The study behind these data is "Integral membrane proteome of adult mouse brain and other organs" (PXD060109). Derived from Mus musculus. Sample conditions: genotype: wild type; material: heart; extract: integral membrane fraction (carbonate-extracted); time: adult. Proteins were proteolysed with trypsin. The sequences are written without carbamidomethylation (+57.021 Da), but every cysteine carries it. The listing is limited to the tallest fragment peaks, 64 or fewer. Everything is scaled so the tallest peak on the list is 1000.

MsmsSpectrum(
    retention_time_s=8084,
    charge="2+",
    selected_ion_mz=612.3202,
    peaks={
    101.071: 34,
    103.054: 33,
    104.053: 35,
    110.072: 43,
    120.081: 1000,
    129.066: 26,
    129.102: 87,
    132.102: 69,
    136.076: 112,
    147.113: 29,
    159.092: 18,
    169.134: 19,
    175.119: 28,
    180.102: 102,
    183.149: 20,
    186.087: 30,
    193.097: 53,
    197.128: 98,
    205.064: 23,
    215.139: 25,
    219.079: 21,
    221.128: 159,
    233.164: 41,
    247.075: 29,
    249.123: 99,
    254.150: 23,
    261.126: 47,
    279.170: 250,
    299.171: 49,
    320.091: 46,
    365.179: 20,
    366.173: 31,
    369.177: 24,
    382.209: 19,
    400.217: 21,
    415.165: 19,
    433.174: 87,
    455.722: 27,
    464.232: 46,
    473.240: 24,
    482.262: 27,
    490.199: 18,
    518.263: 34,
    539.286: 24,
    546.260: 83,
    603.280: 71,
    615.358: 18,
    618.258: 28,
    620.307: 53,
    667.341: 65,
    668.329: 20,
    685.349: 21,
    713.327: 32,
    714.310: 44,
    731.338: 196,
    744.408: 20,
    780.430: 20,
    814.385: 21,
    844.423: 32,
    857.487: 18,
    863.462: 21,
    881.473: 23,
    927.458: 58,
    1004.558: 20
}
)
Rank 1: LM[Oxidation]GDLGQLTFL [secure, 99%]
PTMs: oxidation on M2
Formula: C55H90N12O17S
Theoretical neutral mass: 1222.6268 Da
Intensity explained: 72%
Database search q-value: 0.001
Protein match: NADH dehydrogenase [ubiquinone] 1 alpha subcomplex subunit 9, mitochondrial (Ndufa9, Q9DC69)
Termini: one end was not made by the enzyme
Order not shown by the fragments: L1-M2, G3-D4
Peaks accounted for:
132.102,y1
279.170,y2
261.126,b2
433.174,b4
546.260,b5
603.280,b6
731.338,b7
844.423,b8
197.128,b2-CH4SO
254.150,b3-CH4SO
369.177,b4-CH4SO
415.165,b4-H2O
482.262,b5-CH4SO
539.286,b6-CH4SO
667.341,b7-CH4SO
713.327,b7-H2O
714.310,b7-NH3
780.430,b8-CH4SO
881.473,b9-CH4SO
927.458,b9-H2O
518.263,a5
186.087,internal-GQ
205.064,internal-M[Oxidation]G
215.139,internal-LT
221.128,internal-TF-CO
249.123,internal-TF
299.171,internal-LGQ
320.091,internal-M[Oxidation]GD
400.217,internal-GQLT
101.071,Q immonium
104.053,M immonium
120.081,F immonium